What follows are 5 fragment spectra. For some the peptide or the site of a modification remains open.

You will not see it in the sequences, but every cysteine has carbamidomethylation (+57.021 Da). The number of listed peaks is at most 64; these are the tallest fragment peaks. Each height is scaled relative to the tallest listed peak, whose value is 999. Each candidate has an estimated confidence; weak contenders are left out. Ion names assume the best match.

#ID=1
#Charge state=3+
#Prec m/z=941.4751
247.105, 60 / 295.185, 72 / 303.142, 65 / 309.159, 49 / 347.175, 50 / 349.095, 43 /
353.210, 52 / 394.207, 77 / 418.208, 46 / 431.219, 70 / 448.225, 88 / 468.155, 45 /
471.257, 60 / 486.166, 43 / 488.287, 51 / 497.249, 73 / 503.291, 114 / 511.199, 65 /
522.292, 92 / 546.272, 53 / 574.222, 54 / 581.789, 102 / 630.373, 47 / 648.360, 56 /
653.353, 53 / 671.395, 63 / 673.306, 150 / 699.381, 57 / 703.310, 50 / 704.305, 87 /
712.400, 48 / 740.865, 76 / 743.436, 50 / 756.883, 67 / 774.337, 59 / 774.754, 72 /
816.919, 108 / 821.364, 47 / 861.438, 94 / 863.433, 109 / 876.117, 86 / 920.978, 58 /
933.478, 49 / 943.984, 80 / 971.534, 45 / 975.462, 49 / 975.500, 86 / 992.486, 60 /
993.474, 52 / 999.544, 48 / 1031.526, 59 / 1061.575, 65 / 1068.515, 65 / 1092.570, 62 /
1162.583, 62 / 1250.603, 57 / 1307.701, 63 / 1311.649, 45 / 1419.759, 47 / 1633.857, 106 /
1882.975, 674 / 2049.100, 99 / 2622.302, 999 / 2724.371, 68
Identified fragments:
ion	m/z
y9^2	431.219
y11^2	546.272
y12^2	581.789
b7	703.310
b8	774.337
y18^2	816.919
y9	861.438
y10-NH3	975.462
y21^2	975.500
y10	992.486
y12	1162.583
y28^2	1311.649
y22	2049.100
y28	2622.302
Best hit: VTPGSTCAVFGLGGVGLSAVMGCKAAGAAR
Assignment confidence: 90%
Calculated mass: 2821.4037 Da
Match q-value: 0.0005
Observed mass: 2821.403 Da

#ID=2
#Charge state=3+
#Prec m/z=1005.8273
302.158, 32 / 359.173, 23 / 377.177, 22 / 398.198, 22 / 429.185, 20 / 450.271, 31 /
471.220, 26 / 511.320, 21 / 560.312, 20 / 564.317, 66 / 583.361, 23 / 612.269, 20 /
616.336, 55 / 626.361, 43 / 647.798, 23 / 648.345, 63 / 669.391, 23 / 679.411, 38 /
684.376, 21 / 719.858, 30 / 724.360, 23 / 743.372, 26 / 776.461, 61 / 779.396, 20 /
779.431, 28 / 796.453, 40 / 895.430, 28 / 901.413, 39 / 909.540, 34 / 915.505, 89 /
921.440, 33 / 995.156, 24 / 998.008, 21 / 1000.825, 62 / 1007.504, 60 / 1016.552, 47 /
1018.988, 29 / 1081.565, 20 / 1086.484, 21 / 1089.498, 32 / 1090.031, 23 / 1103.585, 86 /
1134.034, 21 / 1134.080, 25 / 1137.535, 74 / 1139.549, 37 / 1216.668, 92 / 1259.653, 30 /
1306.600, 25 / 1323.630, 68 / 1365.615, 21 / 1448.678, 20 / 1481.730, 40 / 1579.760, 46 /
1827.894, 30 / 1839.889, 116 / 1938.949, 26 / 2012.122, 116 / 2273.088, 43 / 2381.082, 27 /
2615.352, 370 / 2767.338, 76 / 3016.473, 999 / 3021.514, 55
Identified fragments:
ion	m/z
y10^2	612.269
y6	616.336
y11^2	647.798
y7	779.396
b9	895.430
y9	1086.484
b11	1137.535
b12-NH3	1306.600
b12	1323.630
y12	1365.615
y13-H2O	1448.678
y14	1579.760
y20-H2O	2273.088
Best hit: HLCGGSIIGNQWILTAAHCFYGVESPK
Assignment confidence: 90%
Calculated mass: 3014.4531 Da
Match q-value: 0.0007
Observed mass: 3014.460 Da

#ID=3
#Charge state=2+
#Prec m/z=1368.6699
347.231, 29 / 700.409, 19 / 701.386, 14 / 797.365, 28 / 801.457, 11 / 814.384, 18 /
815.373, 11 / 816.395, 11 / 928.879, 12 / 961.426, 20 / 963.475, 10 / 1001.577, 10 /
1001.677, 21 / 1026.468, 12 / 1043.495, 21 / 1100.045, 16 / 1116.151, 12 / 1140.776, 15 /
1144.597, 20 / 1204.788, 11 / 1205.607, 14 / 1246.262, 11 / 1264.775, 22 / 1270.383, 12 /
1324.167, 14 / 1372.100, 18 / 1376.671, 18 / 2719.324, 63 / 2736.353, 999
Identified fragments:
ion	m/z
y3	347.231
y7	700.409
b8-NH3	797.365
y8	801.457
b8	814.384
y10	1001.577
b10-NH3	1043.495
y13	1376.671
p	2736.353
Best hit: QGAACNVLFVNSVDMESLTGPQAISK
Assignment confidence: 60%
Observed mass: 2735.325 Da

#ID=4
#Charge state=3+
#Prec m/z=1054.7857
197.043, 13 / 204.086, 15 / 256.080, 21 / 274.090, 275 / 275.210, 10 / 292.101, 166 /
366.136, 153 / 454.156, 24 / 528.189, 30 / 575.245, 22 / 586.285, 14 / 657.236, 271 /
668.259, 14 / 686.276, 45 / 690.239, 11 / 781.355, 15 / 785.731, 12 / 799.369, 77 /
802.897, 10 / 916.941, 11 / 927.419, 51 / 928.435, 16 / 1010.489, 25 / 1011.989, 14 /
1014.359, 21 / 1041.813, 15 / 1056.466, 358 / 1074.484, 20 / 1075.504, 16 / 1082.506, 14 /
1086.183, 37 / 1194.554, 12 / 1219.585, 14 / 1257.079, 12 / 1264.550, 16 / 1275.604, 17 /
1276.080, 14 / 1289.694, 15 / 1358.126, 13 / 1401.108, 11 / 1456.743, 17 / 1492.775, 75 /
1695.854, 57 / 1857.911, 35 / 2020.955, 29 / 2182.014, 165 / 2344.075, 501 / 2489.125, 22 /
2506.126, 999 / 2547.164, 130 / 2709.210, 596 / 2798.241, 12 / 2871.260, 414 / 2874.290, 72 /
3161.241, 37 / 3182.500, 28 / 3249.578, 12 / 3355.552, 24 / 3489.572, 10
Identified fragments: none made
Best hit: not identified
Observed mass: 3161.335 Da

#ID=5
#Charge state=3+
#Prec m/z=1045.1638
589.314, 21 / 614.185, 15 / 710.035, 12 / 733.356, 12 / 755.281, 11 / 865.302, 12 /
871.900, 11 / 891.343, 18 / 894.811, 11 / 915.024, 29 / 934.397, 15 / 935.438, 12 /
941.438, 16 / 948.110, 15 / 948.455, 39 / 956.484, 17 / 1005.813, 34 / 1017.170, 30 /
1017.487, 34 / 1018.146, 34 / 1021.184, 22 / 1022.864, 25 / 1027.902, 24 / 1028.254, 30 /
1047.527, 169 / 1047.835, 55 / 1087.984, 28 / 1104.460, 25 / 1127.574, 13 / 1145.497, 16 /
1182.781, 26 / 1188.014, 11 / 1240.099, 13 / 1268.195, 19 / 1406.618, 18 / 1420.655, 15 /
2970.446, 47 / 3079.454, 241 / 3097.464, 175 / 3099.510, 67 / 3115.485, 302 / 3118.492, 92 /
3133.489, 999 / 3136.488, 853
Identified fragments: none made
Best hit: none found
Observed mass: 3132.470 Da

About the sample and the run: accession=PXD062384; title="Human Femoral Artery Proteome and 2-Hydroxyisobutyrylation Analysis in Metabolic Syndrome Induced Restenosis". The analysed material came from Homo sapiens. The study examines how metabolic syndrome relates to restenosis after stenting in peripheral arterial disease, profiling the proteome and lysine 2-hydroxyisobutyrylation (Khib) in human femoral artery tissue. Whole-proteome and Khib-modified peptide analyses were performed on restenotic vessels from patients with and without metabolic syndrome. Peptides were generated by digestion with trypsin. Spectrometer: timsTOF Pro. Where isotope peaks gave a fragment's charge, it was converted to its singly charged m/z.